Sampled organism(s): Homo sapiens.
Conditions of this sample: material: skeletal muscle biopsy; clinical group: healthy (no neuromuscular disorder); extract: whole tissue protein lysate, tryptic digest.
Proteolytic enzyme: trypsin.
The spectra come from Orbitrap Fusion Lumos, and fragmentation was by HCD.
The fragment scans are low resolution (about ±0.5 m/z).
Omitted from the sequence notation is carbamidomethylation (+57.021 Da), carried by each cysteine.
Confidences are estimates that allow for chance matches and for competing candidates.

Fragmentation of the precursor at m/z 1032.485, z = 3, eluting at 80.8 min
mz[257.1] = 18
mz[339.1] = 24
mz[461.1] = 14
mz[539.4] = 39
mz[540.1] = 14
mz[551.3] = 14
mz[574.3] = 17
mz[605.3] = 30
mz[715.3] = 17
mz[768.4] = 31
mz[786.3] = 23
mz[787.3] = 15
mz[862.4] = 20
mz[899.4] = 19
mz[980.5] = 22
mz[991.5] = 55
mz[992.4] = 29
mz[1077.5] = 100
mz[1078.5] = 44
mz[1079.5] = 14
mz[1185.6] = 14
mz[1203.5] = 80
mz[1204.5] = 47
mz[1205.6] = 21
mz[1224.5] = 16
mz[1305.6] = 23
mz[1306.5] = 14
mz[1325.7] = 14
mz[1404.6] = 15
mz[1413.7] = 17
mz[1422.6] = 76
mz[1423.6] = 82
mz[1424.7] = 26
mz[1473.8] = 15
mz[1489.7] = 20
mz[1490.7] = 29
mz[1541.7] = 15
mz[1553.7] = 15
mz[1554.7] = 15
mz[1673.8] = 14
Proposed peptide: RYLGDASVEPDPLQ(deam)MPTFPPDYGFPER (prob. 50%) / RYLGDASVEPDPLQMPTFPPDYGFPER with an M+1 precursor (prob. 40%)
The extra dalton could be deamidation or an isotope peak.
Measured neutral mass: 3094.433 Da
Matched peaks, taking the likeliest candidate:
* 339.1 = b6++
* 539.4 = y9++
* 605.3 = y5+ or b5+
* 768.4 = y6+
* 862.4 = b8+
* 980.5 = y8+
* 991.5 = b9+
* 992.4 = b9+ M+1
* 1077.5 = y9+
* 1078.5 = y9+ M+1
* 1185.6 = b11-H2O+
* 1203.5 = b11+
* 1204.5 = b11+ M+1
* 1224.5 = y10+
* 1325.7 = y11+
* 1404.6 = y12-H2O+
* 1413.7 = b13+
* 1422.6 = y12+
* 1423.6 = y12+ M+1
* 1553.7 = y13+
* 1554.7 = y13+ M+1
* 1673.8 = b15+